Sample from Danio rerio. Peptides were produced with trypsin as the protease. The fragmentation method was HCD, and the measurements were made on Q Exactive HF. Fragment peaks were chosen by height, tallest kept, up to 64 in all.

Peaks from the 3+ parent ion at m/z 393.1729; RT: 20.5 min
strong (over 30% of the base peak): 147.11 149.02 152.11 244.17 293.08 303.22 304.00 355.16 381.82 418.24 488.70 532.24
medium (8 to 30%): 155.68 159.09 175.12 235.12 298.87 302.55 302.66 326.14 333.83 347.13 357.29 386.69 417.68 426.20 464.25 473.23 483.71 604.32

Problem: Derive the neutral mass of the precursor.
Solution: 1176.497 Da [(m/z − 1.00728) × 3].

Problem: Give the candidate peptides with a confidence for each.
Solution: NPDC[Carbamidomethyl]SWDRK (0.99)

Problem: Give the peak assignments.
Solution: {"y1": 147.11, "y2^2+": 152.11, "imm W": 159.09, "y4^2+": 302.66, "y2": 303.22, "y8^3+": 355.16, "y6-NH3^2+": 417.68, "y3": 418.24, "y6^2+": 426.20, "y7^2+": 483.71, "y8^2+": 532.24, "y4": 604.32}